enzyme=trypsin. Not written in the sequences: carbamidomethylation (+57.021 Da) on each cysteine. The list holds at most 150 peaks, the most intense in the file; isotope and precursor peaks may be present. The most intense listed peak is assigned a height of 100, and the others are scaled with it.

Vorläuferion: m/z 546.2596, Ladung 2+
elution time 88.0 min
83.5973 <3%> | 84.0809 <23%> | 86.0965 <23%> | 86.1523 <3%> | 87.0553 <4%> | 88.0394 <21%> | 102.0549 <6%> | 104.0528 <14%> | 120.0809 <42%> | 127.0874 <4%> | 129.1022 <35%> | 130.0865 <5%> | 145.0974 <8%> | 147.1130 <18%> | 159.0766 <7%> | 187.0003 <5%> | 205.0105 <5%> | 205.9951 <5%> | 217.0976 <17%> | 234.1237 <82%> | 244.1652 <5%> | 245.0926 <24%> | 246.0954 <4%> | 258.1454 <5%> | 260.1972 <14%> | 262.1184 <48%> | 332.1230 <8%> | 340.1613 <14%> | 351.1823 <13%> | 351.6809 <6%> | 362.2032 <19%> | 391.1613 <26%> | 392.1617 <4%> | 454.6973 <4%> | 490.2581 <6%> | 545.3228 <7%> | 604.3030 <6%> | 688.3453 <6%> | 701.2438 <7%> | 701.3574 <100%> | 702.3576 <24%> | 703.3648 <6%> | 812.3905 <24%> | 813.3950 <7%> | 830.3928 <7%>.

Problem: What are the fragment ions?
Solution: 147.1130 y1 +K, 362.2032 y3 +SQ, 490.2581 y4 +Q, 604.3030 y5 +N, 701.3574 y6 +P, 351.1823 y6(2+), 830.3928 y7 +E, 262.1184 b2 +NF, 391.1613 b3 +E, 129.1022 y1-H2O, 130.0865 y1-NH3, 258.1454 y2-NH3, 812.3905 y7-H2O, 245.0926 b2-NH3, 87.0553 a1, 234.1237 a2, 340.1613 internal PNQ, 84.0809 immonium K-NH3, 102.0549 immonium E, 120.0809 immonium F, 246.0954 b2-NH3 13C, 351.6809 y6(2+) 13C, 392.1617 b3 13C, 702.3576 y6 13C, 703.3648 y6 13C2, 813.3950 y7-H2O 13C

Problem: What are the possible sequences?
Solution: NFEPNQSQK
Confidence: high